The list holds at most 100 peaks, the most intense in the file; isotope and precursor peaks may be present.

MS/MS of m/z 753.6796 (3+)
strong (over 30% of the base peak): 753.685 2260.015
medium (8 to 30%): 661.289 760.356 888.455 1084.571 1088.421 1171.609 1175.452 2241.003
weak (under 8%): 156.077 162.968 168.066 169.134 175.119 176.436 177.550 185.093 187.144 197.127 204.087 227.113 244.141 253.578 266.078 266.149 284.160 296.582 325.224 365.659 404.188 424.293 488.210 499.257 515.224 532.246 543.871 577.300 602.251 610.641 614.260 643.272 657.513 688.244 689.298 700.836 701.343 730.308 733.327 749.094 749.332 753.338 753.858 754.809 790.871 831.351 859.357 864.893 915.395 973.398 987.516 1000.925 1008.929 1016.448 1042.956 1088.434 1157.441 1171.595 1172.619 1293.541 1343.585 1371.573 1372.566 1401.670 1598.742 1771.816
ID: SREDGGQEGGDSPVKVEQGGDR
Confidence in the match: 0.99
Not ruled out: -
Mass error: +0.5 ppm
Protein: Hyaluronan/mRNA-binding protein domain-containing protein (NEMVEDRAFT_v1g240667, A7RTY8)
Protein positions: 118-139
Species: Nematostella vectensis
Measured neutral mass: 2258.017 Da
Order not shown by the fragments: S1-R2, E3-D4, G19-D21
Explained peaks: {"1088.421": "b11+", "760.356": "y7+", "888.455": "y8+", "1171.609": "y11+", "1084.571": "y10+", "661.289": "y6+", "1175.452": "b12+", "175.119": "y1+", "532.246": "y5+", "488.210": "b4+", "1157.441": "b12-H2O+", "987.516": "y9+", "730.308": "b7+", "859.357": "b8+", "1372.566": "b14+ 13C", "169.134": "int PV-CO", "1598.742": "b16+", "1343.585": "a14+", "1371.573": "b14+", "404.188": "y4+", "227.113": "b2-NH3+", "602.251": "b6+", "197.127": "int PV", "1771.816": "y18+", "790.871": "b16-H2O++", "643.272": "y6-H2O+", "700.836": "y14++", "973.398": "b10+", "244.141": "b2+", "185.093": "int SP", "325.224": "int PVK", "831.351": "a8+", "1172.619": "y11+ 13C", "424.293": "int PVKV", "365.659": "b7++", "1042.956": "b21++", "284.160": "int SPV", "577.300": "y11-H2O++", "515.224": "y5-NH3+", "266.149": "int SPV-H2O"}

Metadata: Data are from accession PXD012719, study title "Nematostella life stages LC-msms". The sample under study is from Nematostella vectensis. Digestion enzyme: trypsin. The instrument used was Q Exactive. Note that fragments of known charge are reported as if singly charged.